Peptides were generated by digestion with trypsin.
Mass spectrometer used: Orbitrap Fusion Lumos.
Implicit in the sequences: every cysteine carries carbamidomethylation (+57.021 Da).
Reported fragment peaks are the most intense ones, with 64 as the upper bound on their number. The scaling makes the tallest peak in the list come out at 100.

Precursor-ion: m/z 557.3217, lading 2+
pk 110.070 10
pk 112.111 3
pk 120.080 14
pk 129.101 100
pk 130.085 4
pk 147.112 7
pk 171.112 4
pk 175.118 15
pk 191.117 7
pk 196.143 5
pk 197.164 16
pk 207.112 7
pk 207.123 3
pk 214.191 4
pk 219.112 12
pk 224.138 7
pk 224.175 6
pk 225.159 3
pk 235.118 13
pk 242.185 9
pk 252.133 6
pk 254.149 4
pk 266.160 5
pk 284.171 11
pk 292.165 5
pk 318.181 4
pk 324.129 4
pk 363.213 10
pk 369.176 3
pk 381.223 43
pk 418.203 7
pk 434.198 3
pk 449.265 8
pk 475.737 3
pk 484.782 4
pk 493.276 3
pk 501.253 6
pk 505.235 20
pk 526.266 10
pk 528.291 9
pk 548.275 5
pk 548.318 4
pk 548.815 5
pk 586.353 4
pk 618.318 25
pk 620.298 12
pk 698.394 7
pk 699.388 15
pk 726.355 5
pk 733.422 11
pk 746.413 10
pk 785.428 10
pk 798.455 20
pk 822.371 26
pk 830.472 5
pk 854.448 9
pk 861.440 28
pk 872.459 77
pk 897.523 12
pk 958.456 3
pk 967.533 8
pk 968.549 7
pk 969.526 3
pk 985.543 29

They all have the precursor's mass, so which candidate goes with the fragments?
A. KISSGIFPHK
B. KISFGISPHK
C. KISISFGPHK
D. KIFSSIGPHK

KISSGIFPHK, labeled A.

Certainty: very high, 99%
What each peak is:
y1-H2O	129.10
y8	872.46
y3	381.22
y9	985.54
immonium F	120.08
y2	284.17
b7	733.42
y7	785.43
immonium H	110.07
y3-H2O	363.21
b2	242.19
y4	528.29
y8-H2O	854.45
b9	967.53
y6	698.39
y1	147.11
b2-H2O	224.18
p-NH3^2	548.82
b8	830.47
y2-H2O	266.16
b6	586.35
p-H2O^2	548.32
y1-NH3	130.09
a2	214.19
y9^2	493.28
b2-NH3	225.16
Another precursor seems to contribute: FAVVGRPNAGK/2 at m/z 558.32, with b2 219.11, b3 318.18, y7 699.39, y8 798.46, y9 897.52, b10 969.53